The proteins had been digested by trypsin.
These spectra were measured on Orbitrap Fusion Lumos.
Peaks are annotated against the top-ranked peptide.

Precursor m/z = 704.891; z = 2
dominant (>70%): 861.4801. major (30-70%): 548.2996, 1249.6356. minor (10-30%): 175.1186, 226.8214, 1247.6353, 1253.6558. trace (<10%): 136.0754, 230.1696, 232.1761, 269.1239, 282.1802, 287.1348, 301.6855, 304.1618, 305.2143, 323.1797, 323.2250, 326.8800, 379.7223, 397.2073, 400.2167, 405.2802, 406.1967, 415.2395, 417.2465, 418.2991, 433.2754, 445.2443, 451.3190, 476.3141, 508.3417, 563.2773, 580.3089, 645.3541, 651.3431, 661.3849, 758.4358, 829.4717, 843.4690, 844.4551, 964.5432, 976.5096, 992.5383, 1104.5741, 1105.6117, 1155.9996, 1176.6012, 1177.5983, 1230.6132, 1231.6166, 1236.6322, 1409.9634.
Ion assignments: immonium Y at 136.0754; y1+ at 175.1186; internal PLA at 282.1802; y2-NH3+ at 287.1348; y2+ at 304.1618; tag ion at 305.2143; internal DPLA at 397.2073; y3-NH3+ at 400.2167; a1+ at 405.2802; internal YLE at 406.1967; y3+ at 417.2465; b1+ at 433.2754; internal PLAY at 445.2443; b2+ at 548.2996; y4-NH3+ at 563.2773; y4+ at 580.3089; b3+ at 645.3541; y5+ at 651.3431; b4+ at 758.4358; b5+ at 829.4717; y7-H2O+ at 843.4690; y7-NH3+ at 844.4551; y7+ at 861.4801; a6+ at 964.5432; y8+ at 976.5096; b6+ at 992.5383; b7+ at 1105.6117
First choice: [TMTpro]-QDPLAYLER (high, 99%)
Calculated mass: 1407.7683 Da
Bonds covered: 8 of 8
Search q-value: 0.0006
Order not fixed by the main ion series: none